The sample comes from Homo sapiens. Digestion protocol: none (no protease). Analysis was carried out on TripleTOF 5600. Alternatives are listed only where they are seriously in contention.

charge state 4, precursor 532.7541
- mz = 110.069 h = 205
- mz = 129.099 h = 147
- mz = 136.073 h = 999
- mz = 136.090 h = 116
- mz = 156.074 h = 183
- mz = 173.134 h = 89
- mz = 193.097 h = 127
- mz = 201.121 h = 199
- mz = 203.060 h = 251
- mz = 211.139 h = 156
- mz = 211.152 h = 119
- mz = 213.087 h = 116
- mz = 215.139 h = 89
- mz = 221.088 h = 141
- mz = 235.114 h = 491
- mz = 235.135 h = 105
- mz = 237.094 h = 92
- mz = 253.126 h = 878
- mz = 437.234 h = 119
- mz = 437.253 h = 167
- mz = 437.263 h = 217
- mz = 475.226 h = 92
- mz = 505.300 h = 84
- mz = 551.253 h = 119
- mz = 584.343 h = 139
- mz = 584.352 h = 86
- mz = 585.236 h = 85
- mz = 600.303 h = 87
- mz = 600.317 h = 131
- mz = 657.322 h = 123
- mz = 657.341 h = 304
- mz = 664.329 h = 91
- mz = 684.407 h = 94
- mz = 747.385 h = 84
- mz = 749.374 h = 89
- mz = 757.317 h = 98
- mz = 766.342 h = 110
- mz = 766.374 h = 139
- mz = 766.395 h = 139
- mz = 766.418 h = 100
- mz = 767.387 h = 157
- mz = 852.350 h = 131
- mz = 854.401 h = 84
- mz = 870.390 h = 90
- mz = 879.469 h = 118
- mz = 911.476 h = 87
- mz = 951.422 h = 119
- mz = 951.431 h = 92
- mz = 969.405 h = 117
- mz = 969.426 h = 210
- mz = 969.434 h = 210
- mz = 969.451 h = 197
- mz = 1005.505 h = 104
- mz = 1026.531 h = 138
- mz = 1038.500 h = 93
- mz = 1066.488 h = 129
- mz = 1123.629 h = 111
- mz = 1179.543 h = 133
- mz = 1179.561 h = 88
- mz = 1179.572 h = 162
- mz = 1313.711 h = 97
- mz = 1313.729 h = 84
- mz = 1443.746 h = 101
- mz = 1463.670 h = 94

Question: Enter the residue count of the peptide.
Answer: 20 residues.

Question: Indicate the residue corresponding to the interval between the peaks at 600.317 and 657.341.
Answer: They sit 57.024 apart, and that matches glycine (G) (residue mass 57.021).

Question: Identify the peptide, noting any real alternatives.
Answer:
* DSGDGVTHTVPIYEGYALPH | 99%

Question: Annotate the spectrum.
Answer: [(110.07, "Imm-H"), (136.07, "Imm-Y"), (156.07, "y1"), (203.06, "b2"), (253.13, "y2"), (437.25, "y4"), (475.23, "y8^2"), (600.32, "y5"), (657.34, "y6"), (852.35, "b9-H2O"), (951.42, "b10-H2O"), (969.43, "b10"), (1038.50, "a11"), (1066.49, "b11"), (1179.56, "b12")]

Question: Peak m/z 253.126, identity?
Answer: At m/z 253.126 the ion is y2, which denotes the last 2 residues (PH), charge 1+.

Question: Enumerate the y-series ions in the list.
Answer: y1, y2, y4, y5, y6 and y8.

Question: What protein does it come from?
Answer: Actin, cytoplasmic 2 (ACTG1, P63261), residues 154 to 173 (other genes whose proteins hold it: 1).